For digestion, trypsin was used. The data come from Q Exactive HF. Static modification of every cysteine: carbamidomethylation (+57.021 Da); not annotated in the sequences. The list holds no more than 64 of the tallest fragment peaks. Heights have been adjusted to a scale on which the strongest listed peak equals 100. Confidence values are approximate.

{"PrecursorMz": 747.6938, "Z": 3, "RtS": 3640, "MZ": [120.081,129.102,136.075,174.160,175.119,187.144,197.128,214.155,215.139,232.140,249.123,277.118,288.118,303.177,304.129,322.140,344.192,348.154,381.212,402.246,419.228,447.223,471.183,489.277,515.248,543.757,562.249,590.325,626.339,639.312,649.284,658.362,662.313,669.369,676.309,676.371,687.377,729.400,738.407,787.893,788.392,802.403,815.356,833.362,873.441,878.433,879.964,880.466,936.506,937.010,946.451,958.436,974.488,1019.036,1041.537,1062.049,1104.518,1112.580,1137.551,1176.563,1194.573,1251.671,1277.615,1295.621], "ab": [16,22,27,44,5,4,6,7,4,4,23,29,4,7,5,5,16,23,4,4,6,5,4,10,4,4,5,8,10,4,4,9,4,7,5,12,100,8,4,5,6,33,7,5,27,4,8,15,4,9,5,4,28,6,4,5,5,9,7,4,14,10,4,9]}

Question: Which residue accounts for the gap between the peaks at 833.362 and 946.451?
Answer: gap=113.089; residue=leucine or isoleucine (L/I); residue mass=113.084

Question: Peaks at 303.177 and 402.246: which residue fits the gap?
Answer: A gap of 99.069 fits valine (V), residue mass 99.068.

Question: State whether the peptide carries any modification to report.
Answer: No, nothing to report.

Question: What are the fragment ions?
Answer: 175.119 is y1, 232.140 is y2, 303.177 is y3, 402.246 is y4, 489.277 is y5, 590.325 is y6, 687.377 is y7, 344.192 is y7++, 802.403 is y8, 873.441 is y9, 974.488 is y10, 1137.551 is y11, 1194.573 is y12, 1295.621 is y13, 277.118 is b2, 348.154 is b3, 447.223 is b4, 562.249 is b5, 649.284 is b6, 833.362 is b8, 946.451 is b9, 1104.518 is b11, 669.369 is y7-H2O, 1176.563 is y12-H2O, 1277.615 is y13-H2O, 639.312 is y13-H2O++, 787.893 is y16-H2O++, 815.356 is b8-H2O, 249.123 is a2, 419.228 is a4, 187.144 is internal IT-CO, 197.128 is internal IT-H2O, 215.139 is internal IT, 288.118 is internal TAD, 304.129 is internal TGY-H2O, 322.140 is internal TGY, 120.081 is immonium F, 136.075 is immonium Y, 788.392 is y16-H2O++ M+1

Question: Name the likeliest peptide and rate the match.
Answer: FEAVDSPSITGYTADPTSVAGR
Probability correct: 99%

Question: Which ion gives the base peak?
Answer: m/z 687.377 is labelled y7, which refers to the last 7 residues (PTSVAGR), charge 1+.